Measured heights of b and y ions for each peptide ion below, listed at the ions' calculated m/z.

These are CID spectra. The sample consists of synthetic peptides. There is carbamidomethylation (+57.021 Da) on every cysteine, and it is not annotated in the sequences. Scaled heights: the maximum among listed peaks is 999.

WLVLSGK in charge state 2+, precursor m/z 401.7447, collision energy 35
147.1128; 9 "y1",
204.1343; 36 "y2",
252.1630; 1 "y5^2",
291.1663; 93 "y3",
300.1707; 457 "b2",
308.7050; 2 "y6^2",
404.2504; 1 "y4",
503.3188; 999 "y5",
512.3231; 21 "b4",
599.3552; 8 "b5",
616.4028; 184 "y6",
656.3766; 7 "b6"

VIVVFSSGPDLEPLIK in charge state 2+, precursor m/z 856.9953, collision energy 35
260.1969; 10 "y2",
312.2282; 87 "b3",
373.2809; 15 "y3",
411.2966; 101 "b4",
470.3337; 999 "y4",
534.8004; 9 "y10^2",
558.3650; 162 "b5",
578.3164; 19 "y11^2",
599.3763; 321 "y5",
645.3970; 121 "b6",
651.8506; 38 "y12^2",
701.3848; 149 "y13^2",
712.4603; 58 "y6",
732.4291; 155 "b7",
750.9191; 202 "y14^2",
789.4505; 237 "b8",
827.4873; 32 "y7",
886.5033; 35 "b9",
924.5400; 723 "y8",
981.5615; 753 "y9",
1001.5302; 44 "b10",
1068.5935; 477 "y10",
1114.6143; 317 "b11",
1155.6256; 528 "y11",
1243.6569; 974 "b12",
1302.6940; 341 "y12",
1340.7096; 15 "b13",
1401.7625; 96 "y13",
1453.7937; 77 "b14",
1500.8308; 29 "y14",
1566.8778; 260 "b15"

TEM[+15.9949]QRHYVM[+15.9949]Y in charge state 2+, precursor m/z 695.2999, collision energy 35
231.0975; 7 "b2",
329.1166; 209 "y2",
378.1329; 4 "b3",
400.1794; 19 "b6^2",
428.1850; 80 "y3",
481.7111; 127 "b7^2",
506.1915; 9 "b4",
531.2453; 401 "b8^2",
580.2548; 244 "y8^2",
591.2483; 74 "y4",
604.7630; 999 "b9^2",
644.7761; 18 "y9^2",
662.2927; 105 "b5",
728.3073; 42 "y5",
799.3516; 167 "b6",
884.4083; 50 "y6",
962.4149; 196 "b7",
1012.4669; 29 "y7",
1061.4833; 373 "b8",
1159.5023; 15 "y8",
1208.5187; 2 "b9",
1288.5449; 1 "y9"

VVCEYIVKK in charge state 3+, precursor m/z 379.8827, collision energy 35
147.1128; 15 "y1",
199.1441; 119 "b2",
244.1838; 6 "y4^2",
275.2078; 10 "y2",
325.7154; 33 "y5^2",
359.1747; 11 "b3",
374.2762; 38 "y3",
390.2367; 11 "y6^2",
470.2520; 999 "y7^2",
487.3603; 13 "y4",
488.2173; 19 "b4",
496.2677; 3 "b8^2",
519.7863; 234 "y8^2",
650.4236; 9 "y5",
651.2807; 19 "b5",
764.3647; 3 "b6",
779.4662; 2 "y6",
863.4332; 1 "b7",
939.4968; 1 "y7"

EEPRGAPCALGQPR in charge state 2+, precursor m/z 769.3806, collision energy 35
272.1717; 18 "y2",
356.1452; 2 "b3",
369.1825; 1 "b7^2",
400.2303; 5 "y3",
449.7318; 7 "y8^2",
457.2518; 14 "y4",
485.2504; 3 "y9^2",
512.2463; 23 "b4",
513.7611; 12 "y10^2",
541.2584; 5 "b10^2",
569.2678; 7 "b5",
569.7691; 7 "b11^2",
570.3358; 13 "y5",
591.8116; 17 "y11^2",
633.7984; 5 "b12^2",
640.3049; 999 "b6",
640.3380; 999 "y12^2",
641.3729; 99 "y6",
682.3248; 8 "b13^2",
704.8593; 81 "y13^2",
737.3577; 85 "b7",
801.4036; 6 "y7",
897.3883; 5 "b8",
898.4564; 82 "y8",
968.4254; 10 "b9",
969.4935; 24 "y9",
1026.5149; 83 "y10",
1081.5095; 14 "b10",
1138.5310; 7 "b11",
1182.6161; 3 "y11",
1266.5896; 34 "b12",
1363.6423; 6 "b13"

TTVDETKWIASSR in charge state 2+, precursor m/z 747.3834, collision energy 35
262.1510; 23 "y2",
302.1711; 6 "b3",
349.1830; 98 "y3",
360.1954; 3 "y6^2",
388.1953; 2 "b7^2",
417.1980; 48 "b4",
420.2201; 258 "y4",
424.2429; 13 "y7^2",
474.7667; 35 "y8^2",
481.2349; 5 "b8^2",
533.3042; 346 "y5",
539.2880; 63 "y9^2",
546.2406; 36 "b5",
596.8015; 222 "y10^2",
646.3357; 318 "y11^2",
647.2883; 216 "b6",
660.3275; 8 "b12^2",
696.8595; 85 "y12^2",
719.3835; 999 "y6",
775.3832; 40 "b7",
847.4785; 320 "y7",
948.5261; 417 "y8",
961.4625; 136 "b8",
1074.5466; 126 "b9",
1077.5687; 203 "y9",
1145.5837; 59 "b10",
1192.5957; 250 "y10",
1232.6157; 19 "b11",
1291.6641; 101 "y11",
1319.6478; 15 "b12",
1392.7118; 1 "y12"